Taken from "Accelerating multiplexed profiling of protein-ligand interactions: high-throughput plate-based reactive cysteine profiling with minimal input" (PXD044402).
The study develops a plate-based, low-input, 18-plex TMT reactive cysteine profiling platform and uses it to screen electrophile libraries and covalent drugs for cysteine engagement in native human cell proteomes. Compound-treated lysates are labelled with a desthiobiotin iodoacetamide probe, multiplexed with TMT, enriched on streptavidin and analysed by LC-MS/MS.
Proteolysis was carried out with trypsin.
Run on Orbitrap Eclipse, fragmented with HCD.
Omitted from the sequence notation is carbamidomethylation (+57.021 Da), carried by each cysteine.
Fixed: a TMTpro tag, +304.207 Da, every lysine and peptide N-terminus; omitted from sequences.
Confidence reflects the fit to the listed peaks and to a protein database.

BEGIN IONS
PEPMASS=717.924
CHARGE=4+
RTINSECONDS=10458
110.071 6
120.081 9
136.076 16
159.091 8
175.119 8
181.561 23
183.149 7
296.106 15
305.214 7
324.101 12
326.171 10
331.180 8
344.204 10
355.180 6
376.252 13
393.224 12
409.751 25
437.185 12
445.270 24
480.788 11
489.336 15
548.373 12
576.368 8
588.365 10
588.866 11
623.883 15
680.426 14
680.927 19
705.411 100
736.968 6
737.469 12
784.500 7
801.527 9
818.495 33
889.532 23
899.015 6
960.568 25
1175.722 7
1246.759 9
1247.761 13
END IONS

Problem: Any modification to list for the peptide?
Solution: No, none to report.

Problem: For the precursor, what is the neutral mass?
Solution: Neutral mass = 4 × (m/z − 1.00728) = 2867.667 Da.

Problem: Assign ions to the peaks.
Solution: 548.37 y2 +PK; 801.53 y4 +PR; 1175.72 y7 +FQV; 588.37 y7++; 1246.76 y8 +A; 623.88 y8++; 680.43 y9++ +I; 736.97 y10++ +L; 376.25 b1 +A; 489.34 b2 +L; 576.37 b3 +S; 705.41 b4 +E; 818.50 b5 +L; 889.53 b6 +A; 960.57 b7 +A; 784.50 y4-NH3; 296.11 int. CY-CO; 324.10 int. CY; 437.19 int. LCY; 120.08 imm(F); 136.08 imm(Y); 305.21 tag ion; 588.87 y7++ 13C; 680.93 y9++ 13C; 1247.76 y8 13C

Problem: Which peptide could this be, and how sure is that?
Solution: {"ALSELAALCYLIAFQVPRPK": "99%"}

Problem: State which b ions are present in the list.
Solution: b1, b2, b3, b4, b5, b6 and b7.